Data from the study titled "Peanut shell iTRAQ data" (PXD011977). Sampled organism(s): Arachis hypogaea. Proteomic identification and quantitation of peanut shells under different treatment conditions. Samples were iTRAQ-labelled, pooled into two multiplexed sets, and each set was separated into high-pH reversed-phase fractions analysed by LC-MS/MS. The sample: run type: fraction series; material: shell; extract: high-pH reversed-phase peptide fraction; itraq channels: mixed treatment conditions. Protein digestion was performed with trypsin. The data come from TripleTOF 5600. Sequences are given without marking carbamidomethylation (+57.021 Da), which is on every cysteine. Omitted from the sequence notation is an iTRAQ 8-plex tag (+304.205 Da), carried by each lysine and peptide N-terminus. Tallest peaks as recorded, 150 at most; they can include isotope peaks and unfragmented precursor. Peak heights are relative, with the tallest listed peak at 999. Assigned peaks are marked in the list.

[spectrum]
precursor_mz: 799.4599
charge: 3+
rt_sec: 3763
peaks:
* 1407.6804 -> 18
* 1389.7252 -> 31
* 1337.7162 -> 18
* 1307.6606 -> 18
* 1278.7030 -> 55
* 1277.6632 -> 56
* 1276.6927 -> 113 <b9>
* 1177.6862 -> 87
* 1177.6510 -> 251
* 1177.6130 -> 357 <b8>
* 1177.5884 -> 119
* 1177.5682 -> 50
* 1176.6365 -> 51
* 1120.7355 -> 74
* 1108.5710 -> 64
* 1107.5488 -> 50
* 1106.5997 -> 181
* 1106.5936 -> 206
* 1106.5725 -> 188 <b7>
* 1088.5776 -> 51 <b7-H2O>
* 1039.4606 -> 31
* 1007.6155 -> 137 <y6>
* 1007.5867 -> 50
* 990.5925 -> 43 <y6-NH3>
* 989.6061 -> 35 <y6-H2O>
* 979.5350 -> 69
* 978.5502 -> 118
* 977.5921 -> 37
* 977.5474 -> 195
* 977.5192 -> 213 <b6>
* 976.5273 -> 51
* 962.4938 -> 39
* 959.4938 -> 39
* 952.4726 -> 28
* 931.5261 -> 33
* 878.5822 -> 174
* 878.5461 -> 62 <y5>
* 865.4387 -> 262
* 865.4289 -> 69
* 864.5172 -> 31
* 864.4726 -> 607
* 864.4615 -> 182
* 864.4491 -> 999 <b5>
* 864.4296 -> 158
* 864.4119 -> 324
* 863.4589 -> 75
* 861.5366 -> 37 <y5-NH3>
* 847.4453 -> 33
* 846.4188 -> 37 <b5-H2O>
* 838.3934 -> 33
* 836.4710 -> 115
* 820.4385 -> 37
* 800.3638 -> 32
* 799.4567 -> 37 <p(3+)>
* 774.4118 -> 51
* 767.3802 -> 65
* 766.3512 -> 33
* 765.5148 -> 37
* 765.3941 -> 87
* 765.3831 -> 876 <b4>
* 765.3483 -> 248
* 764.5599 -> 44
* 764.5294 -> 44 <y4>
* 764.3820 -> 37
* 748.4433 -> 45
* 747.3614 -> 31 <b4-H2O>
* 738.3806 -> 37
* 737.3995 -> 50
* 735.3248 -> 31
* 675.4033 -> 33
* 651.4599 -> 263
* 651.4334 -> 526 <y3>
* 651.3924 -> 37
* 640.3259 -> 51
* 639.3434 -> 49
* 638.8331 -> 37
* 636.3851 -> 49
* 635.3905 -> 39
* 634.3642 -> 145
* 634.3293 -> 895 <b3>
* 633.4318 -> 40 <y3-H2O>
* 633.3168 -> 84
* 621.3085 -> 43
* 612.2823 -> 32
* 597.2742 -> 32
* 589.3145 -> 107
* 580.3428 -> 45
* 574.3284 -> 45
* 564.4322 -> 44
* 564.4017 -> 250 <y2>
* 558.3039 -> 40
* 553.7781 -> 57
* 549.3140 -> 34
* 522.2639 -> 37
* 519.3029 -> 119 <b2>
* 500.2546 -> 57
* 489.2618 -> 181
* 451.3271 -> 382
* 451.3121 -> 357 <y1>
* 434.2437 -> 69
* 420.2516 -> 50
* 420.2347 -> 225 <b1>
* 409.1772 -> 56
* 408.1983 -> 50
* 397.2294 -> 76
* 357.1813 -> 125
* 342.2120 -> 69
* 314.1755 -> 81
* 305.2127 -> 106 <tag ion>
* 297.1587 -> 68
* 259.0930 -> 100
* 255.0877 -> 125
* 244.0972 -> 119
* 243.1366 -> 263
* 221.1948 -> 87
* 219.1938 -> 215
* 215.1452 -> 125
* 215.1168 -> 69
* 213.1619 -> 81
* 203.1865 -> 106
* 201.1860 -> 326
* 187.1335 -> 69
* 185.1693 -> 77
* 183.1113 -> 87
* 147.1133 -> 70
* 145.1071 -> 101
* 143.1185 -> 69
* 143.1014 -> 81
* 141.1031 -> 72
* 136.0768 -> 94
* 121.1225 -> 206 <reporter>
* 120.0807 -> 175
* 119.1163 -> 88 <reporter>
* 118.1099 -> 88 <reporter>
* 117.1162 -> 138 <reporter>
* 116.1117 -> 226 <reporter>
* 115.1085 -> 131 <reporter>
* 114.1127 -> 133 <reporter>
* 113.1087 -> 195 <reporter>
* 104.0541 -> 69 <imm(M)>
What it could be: {"DVDMVIEAVIENISLK": "99%"}
Modified residues: only the fixed ones
Chemical formula: C92[13C]14H182N24[15N]2O33S
Matched intensity: 41%
Precursor neutral mass: 2395.358 Da